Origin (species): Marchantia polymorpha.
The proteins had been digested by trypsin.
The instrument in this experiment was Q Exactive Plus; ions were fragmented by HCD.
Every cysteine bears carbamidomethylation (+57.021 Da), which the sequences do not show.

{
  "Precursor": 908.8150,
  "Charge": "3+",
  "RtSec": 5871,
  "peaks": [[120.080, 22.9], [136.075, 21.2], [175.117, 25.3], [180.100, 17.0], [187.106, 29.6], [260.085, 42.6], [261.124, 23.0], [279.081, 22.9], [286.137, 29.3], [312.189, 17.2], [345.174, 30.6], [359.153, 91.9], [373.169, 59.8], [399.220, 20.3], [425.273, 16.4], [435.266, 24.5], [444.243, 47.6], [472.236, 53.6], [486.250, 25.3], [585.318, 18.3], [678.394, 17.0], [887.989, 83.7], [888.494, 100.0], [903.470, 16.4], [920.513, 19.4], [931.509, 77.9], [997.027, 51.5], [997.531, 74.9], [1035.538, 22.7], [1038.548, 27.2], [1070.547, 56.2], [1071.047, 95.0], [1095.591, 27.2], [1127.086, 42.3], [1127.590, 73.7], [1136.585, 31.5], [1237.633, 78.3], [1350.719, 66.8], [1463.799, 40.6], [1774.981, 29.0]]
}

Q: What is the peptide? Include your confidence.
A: VSGDIIM[Oxidation]MSPTLIITTDELKDFIR
Probability: 0.90
Could also be: VSGDIIMM[Oxidation]SPTLIITTDELKDFIR (prob. 0.05)
Positional isomers that this scan does not fully resolve.

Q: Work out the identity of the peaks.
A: 175.117 y1 +R, 435.266 y3 +FI, 678.394 y5 +KD, 920.513 y7 +EL, 1035.538 y8 +D, 1136.585 y9 +T, 1237.633 y10 +T, 1350.719 y11 +I, 1463.799 y12 +I, 1774.981 y15 +PTL, 887.989 y15++, 931.509 y16++ +S, 997.027 y17++ +M, 1070.547 y18++ +M[Oxidation], 1127.086 y19++ +I, 187.106 b2 +VS, 359.153 b4 +GD, 472.236 b5 +I, 585.318 b6 +I, 1038.548 y18-CH4SO++, 444.243 a5, 260.085 int(SGD), 261.124 int(IM[Oxidation]), 279.081 int(M[Oxidation]M), 286.137 int(GDI), 312.189 int(PTL), 373.169 int(SGDI), 399.220 int(GDII), 425.273 int(PTLI), 486.250 int(DELK), 120.080 Imm-F, 888.494 y15++ isotope, 997.531 y17++ isotope, 1071.047 y18++ isotope, 1127.590 y19++ isotope

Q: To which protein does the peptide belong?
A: Uncharacterized protein (Mp_3g21250, A0AAF6B364), residues 488 to 511; it is shared, with other genes numbering 1.